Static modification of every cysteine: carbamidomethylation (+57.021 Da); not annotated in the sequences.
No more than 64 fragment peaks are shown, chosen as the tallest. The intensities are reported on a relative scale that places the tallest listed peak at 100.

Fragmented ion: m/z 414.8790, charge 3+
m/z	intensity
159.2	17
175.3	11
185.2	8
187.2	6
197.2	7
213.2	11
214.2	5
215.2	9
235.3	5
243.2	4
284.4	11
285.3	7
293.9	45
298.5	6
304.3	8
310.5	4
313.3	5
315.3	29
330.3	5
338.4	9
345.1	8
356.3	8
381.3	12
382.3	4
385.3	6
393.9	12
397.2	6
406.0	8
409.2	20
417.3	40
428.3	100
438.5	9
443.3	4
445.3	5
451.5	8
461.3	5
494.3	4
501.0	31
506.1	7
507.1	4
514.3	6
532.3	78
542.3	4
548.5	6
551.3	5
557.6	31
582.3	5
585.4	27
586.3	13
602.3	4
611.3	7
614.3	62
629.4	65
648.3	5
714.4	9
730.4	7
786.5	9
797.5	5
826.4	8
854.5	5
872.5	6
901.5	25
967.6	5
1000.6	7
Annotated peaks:
  159.2 imm W
  175.3 y1
  197.2 b2-NH3
  304.3 y2
  313.3 b3
  315.3 y5 2+
  356.3 b6 2+
  409.2 prec-H2O 3+
  417.3 y3
  428.3 b4
  514.3 y4-H2O
  532.3 y4
  611.3 y5-H2O
  614.3 b5
  629.4 y5
  826.4 b7
Best match: GRVDWPDIER
Est. probability: 0.99
Modified residues: none | Explained intensity: 51% | Cleavages seen: 7 of 9 | Residues the ladder does not order: G1-V3

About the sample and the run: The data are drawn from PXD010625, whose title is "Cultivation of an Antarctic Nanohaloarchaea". Sample details: run type: fraction series; organism: Candidatus Nanohaloarchaeum antarcticus with Halorubrum lacusprofundi (enrichment co-culture); material: cells (whole cell protein extract); extract: SDS-PAGE gel slice, in-gel trypsin digest; fraction: gel slice below 52 kDa. Proteins were proteolysed with trypsin. The mass spectrometer was Orbitrap Fusion Lumos. Fragment masses are of low resolution, good to about 0.5 m/z.